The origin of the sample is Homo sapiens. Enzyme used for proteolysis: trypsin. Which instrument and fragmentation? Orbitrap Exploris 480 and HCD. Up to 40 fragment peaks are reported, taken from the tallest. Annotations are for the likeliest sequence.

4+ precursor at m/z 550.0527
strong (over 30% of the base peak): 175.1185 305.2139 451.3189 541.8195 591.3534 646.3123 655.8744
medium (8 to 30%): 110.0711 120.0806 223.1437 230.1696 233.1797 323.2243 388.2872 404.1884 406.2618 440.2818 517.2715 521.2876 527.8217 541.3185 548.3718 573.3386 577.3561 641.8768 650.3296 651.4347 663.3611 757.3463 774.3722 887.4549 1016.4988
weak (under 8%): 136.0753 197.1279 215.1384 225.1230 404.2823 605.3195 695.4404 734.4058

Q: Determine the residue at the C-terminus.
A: R, arginine.

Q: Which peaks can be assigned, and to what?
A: y1 175.1185; cleaved tag 305.2139; y3 404.1884; b1 406.2618; y4 517.2715; b2 521.2876; b4^2 541.8195; b5^2 591.3534; y5 646.3123; b3 650.3296; b6^2 655.8744; y6-NH3 757.3463; y6 774.3722; y7 887.4549; y8 1016.4988

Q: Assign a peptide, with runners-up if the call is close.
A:
1. (tmtpro)-TN(deam)EK(tmtpro)VELQELNDR, almost certain, 99%

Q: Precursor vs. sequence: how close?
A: Computed m/z 550.0544, giving -3.0 ppm error.